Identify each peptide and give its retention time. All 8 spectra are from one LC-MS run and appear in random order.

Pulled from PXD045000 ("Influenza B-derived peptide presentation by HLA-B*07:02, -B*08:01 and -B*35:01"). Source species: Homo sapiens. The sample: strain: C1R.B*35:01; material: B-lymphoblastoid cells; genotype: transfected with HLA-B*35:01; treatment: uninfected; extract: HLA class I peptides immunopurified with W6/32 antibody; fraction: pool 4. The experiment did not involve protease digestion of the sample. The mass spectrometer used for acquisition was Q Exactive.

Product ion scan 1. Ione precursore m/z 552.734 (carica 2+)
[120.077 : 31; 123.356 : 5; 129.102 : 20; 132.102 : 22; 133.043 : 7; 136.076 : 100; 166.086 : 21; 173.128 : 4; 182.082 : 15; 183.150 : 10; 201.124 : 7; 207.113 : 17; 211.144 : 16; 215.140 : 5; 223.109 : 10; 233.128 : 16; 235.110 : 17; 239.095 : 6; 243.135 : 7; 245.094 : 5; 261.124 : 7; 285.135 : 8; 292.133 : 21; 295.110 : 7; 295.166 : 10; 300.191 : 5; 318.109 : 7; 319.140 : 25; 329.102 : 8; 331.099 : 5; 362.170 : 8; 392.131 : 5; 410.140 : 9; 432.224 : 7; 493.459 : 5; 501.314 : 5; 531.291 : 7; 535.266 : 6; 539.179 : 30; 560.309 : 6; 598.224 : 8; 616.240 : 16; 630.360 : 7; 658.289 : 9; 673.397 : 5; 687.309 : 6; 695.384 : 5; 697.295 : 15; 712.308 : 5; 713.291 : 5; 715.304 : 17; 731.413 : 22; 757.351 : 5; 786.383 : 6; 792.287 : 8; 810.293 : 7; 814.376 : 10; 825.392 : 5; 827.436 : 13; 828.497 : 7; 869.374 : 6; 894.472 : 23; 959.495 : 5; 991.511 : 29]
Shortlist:
#1 M[Oxidation]FDEPSSYL (99%)
Labelled peaks:
mz,ion
132.102,y1
136.076,imm(Y)
295.110,b2
295.166,y2
392.131,b3-H2O
410.140,b3
539.179,b4
792.287,b7-H2O
810.293,b7
Another precursor seems to contribute: LPYTVVIHY, 2+, precursor 552.81. Ions: y1 182.082, b2 211.144, y2 319.140, y3 432.224, y4 531.291, y5 630.360, y7 894.472
Recorded at 59.9 min

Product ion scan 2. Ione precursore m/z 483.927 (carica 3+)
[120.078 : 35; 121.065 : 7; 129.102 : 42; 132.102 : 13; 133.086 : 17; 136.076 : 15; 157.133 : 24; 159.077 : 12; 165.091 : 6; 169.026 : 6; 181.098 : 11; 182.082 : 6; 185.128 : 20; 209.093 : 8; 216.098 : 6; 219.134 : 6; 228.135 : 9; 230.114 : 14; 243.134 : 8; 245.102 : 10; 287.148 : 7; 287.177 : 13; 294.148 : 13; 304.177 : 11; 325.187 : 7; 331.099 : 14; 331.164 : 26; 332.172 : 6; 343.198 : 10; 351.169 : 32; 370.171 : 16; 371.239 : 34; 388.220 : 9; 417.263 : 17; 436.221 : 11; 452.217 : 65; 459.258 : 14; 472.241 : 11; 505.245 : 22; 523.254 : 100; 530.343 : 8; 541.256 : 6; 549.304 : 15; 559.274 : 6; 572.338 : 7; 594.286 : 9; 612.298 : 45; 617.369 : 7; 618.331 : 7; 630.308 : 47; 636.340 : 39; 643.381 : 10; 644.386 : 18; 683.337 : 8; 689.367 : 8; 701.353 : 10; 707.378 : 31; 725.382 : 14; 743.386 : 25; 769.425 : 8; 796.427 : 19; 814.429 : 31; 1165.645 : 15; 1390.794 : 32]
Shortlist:
#1 TGALESAIAIATGKM[Oxidation] (99%)
Labelled peaks:
mz,ion
157.133,AL-CO internal
159.077,b2
185.128,AL internal
230.114,b3
243.134,LE internal
294.148,y2
325.187,b4-H2O
343.198,b4
351.169,y3
388.220,y4-CH4SO
452.217,y4
459.258,y5-CH4SO
472.241,b5
505.245,y5-H2O
523.254,y5
541.256,b6-H2O
559.274,b6
572.338,y6-CH4SO
612.298,b7-H2O
618.331,y6-H2O
630.308,b7
636.340,y6
643.381,y7-CH4SO
689.367,y7-H2O
707.378,y7
725.382,b8-H2O
743.386,b8
796.427,b9-H2O
814.429,b9
Recorded at 62.1 min

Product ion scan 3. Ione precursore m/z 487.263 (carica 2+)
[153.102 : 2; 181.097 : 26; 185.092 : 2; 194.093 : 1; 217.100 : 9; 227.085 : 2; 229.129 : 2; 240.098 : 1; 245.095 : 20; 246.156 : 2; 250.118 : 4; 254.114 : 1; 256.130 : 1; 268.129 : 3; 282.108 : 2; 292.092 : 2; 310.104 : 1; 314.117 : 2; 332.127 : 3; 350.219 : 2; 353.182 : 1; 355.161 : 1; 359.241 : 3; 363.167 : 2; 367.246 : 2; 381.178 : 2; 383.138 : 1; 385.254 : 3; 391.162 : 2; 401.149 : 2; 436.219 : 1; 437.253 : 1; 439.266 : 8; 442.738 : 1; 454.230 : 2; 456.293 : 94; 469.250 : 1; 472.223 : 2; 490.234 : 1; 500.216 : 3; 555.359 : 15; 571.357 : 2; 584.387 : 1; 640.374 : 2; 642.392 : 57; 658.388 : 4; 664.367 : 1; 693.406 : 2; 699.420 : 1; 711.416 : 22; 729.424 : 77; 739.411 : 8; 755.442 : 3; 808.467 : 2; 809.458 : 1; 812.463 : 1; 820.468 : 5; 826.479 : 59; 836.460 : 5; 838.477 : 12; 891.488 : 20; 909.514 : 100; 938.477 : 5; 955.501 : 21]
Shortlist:
#1 M[Oxidation]PSSVPLRA (99%)
Labelled peaks:
mz,ion
181.097,b2-CH4SO
185.092,PS internal
217.100,a2
227.085,b2-H2O
229.129,y2-NH3
245.095,b2
246.156,y2
268.129,b3-CH4SO
314.117,b3-H2O
332.127,b3
355.161,b4-CH4SO
359.241,y3
367.246,PLR internal
401.149,b4-H2O
439.266,y4-NH3
442.738,b8(2+)
454.230,b5-CH4SO
456.293,y4
500.216,b5-H2O
555.359,y5
642.392,y6
664.367,b7-CH4SO
711.416,y7-H2O
729.424,y7
808.467,y8-H2O
809.458,y8-NH3
820.468,b8-CH4SO
826.479,y8
Recorded at 29.3 min

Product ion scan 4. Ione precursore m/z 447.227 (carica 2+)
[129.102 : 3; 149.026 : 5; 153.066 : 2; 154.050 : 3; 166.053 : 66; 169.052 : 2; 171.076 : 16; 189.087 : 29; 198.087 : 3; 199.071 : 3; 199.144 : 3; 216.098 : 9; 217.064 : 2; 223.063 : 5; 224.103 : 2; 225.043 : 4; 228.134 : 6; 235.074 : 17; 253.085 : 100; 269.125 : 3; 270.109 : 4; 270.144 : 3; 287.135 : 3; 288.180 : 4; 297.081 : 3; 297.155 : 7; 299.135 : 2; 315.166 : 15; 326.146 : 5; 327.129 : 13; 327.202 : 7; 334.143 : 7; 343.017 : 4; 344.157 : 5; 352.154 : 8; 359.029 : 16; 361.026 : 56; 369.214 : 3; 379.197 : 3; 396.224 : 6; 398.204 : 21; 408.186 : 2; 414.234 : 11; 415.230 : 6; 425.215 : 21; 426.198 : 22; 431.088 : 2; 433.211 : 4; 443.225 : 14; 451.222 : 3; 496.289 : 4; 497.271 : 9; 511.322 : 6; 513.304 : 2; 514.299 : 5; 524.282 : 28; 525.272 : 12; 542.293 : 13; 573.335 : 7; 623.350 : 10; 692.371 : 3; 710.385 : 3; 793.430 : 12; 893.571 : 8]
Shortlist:
#1 QSAGVVVSM[Oxidation] (99%)
Labelled peaks:
mz,ion
166.053,y1
189.087,y2-CH4SO
198.087,b2-H2O
199.071,b2-NH3
199.144,VV internal
216.098,b2
228.134,AGV internal
235.074,y2-H2O
253.085,y2
269.125,b3-H2O
270.109,b3-NH3
287.135,b3
315.166,SAGV internal
326.146,b4-H2O
327.129,b4-NH3
327.202,AGVV internal
334.143,y3-H2O
344.157,b4
352.154,y3
415.230,a5
425.215,b5-H2O
426.198,b5-NH3
433.211,y4-H2O
443.225,b5
451.222,y4
514.299,a6
524.282,b6-H2O
525.272,b6-NH3
542.293,b6
623.350,b7-H2O
710.385,b8-H2O
Recorded at 31.3 min

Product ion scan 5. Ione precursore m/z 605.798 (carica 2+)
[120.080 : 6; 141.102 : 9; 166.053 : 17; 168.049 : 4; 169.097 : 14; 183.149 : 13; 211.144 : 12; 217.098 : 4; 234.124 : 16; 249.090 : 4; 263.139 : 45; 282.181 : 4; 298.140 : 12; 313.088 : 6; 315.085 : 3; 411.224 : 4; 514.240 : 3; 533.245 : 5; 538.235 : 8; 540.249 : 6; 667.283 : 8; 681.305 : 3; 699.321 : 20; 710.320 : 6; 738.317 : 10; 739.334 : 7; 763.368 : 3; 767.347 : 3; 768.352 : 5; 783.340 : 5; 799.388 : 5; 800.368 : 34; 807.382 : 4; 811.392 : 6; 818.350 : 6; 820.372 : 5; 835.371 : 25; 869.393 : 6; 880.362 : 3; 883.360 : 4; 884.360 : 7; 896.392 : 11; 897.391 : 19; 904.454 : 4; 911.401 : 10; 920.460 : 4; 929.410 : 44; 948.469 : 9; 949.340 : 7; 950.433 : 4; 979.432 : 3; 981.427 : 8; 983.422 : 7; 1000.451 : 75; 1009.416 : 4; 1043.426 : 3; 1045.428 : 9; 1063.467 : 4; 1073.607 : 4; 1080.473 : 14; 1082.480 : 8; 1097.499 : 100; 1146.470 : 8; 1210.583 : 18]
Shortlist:
#1 LPAETGQNHPF (99%)
Labelled peaks:
mz,ion
120.080,imm(F)
141.102,PA-CO internal
169.097,PA internal
183.149,a2
211.144,b2
263.139,y2
282.181,b3
298.140,PAE internal
411.224,b4
514.240,y4
540.249,y10-H2O(2+)
699.321,y6
783.340,y7-NH3
800.368,y7
811.392,b8
911.401,y8-H2O
929.410,y8
983.422,y9-NH3
1000.451,y9
1080.473,y10-NH3
1097.499,y10
1210.583,precursor
Recorded at 34.6 min

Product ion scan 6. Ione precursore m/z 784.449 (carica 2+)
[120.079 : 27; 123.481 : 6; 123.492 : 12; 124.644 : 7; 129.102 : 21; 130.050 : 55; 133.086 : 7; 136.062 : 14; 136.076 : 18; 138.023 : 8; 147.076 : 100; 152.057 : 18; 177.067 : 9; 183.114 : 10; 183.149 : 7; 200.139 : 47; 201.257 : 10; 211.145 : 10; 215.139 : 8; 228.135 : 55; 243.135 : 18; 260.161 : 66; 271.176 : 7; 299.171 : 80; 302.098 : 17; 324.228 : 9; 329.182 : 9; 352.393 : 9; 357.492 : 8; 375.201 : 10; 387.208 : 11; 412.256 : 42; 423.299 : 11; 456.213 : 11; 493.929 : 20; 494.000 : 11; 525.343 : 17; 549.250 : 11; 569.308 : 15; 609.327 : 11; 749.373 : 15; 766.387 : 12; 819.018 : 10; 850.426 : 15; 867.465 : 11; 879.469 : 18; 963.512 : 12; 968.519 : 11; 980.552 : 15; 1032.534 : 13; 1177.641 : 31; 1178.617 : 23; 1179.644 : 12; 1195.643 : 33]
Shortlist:
#1 NIAILNNNLNTLIQ (99%)
Labelled peaks:
mz,ion
130.050,y1-NH3
147.076,y1
200.139,a2
215.139,TL internal
228.135,b2
243.135,y2-NH3
260.161,y2
271.176,a3
299.171,b3
329.182,LNT internal
412.256,b4
525.343,b5
867.465,b8
980.552,b9
1177.641,b11-H2O
1178.617,b11-NH3
1195.643,b11
Recorded at 74.3 min

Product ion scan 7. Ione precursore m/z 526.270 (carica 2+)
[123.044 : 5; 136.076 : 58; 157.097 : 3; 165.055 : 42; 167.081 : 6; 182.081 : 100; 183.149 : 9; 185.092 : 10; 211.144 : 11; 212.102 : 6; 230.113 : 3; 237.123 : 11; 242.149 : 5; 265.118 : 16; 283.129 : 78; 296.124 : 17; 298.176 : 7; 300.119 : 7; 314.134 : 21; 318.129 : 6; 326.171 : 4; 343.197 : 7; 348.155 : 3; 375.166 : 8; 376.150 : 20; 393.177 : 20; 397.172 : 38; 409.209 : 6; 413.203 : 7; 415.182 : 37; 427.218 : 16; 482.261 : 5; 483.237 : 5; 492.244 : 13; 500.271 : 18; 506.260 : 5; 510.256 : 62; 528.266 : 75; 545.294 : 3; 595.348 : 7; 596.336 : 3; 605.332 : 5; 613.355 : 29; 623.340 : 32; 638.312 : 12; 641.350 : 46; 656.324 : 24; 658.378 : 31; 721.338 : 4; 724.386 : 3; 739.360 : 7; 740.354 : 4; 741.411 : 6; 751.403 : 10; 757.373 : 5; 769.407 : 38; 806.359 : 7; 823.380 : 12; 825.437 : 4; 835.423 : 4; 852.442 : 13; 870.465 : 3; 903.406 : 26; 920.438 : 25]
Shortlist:
#1 LPSETIQTY (99%)
Labelled peaks:
mz,ion
136.076,imm(Y)
157.097,PS-CO internal
167.081,PS-H2O internal
182.081,y1
183.149,a2
185.092,PS internal
211.144,b2
212.102,QT-H2O internal
230.113,QT internal
242.149,IQ internal
265.118,y2-H2O
283.129,y2
296.124,PSE-H2O internal
298.176,b3
300.119,SET-H2O internal
314.134,PSE internal
318.129,SET internal
343.197,TIQ internal
393.177,y3-H2O
409.209,b4-H2O
415.182,PSET internal
427.218,b4
500.271,a5
506.260,y4-H2O
510.256,b5-H2O
528.266,b5
613.355,a6
623.340,b6-H2O
641.350,b6
656.324,PSETIQ internal
741.411,a7
751.403,b7-H2O
769.407,b7
823.380,y7-H2O
852.442,b8-H2O
920.438,y8-H2O
Recorded at 47.3 min

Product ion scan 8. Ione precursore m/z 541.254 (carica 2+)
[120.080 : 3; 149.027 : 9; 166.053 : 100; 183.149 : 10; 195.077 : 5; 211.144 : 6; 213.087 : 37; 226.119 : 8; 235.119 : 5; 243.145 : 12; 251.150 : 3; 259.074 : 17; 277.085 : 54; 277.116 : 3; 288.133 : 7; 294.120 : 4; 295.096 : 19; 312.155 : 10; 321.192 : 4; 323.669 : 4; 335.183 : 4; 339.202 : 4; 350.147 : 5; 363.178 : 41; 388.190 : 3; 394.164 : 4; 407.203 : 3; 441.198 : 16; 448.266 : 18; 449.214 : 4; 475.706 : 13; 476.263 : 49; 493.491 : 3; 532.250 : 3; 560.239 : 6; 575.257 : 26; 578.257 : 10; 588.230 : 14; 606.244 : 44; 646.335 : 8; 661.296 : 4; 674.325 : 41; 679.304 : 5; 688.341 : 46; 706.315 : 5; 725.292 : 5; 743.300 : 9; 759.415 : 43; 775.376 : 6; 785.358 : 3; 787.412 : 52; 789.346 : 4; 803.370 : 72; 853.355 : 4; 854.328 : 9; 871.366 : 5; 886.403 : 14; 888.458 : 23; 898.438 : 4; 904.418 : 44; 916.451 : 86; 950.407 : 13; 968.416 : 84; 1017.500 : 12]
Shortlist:
#1 LPQHPDVEM[Oxidation] (99%)
Labelled peaks:
mz,ion
166.053,y1
183.149,a2
211.144,b2
213.087,PD internal
226.119,PQ internal
235.119,HP internal
277.085,y2-H2O
295.096,y2
312.155,PDV internal
321.192,b3-H2O
339.202,b3
350.147,HPD internal
363.178,PQH internal
394.164,y3
441.198,PDVE internal
448.266,a4
449.214,HPDV internal
475.706,y8-H2O(2+)
476.263,b4
532.250,precursor-H2O(2+)
575.257,PQHPD internal
588.230,y5-H2O
606.244,y5
674.325,PQHPDV internal
679.304,y6-CH4SO
688.341,b6
725.292,y6-H2O
743.300,y6
759.415,a7
787.412,b7
853.355,y7-H2O
854.328,y7-NH3
871.366,y7
888.458,a8
898.438,b8-H2O
904.418,y8-CH4SO
916.451,b8
950.407,y8-H2O
968.416,y8
Recorded at 28.6 min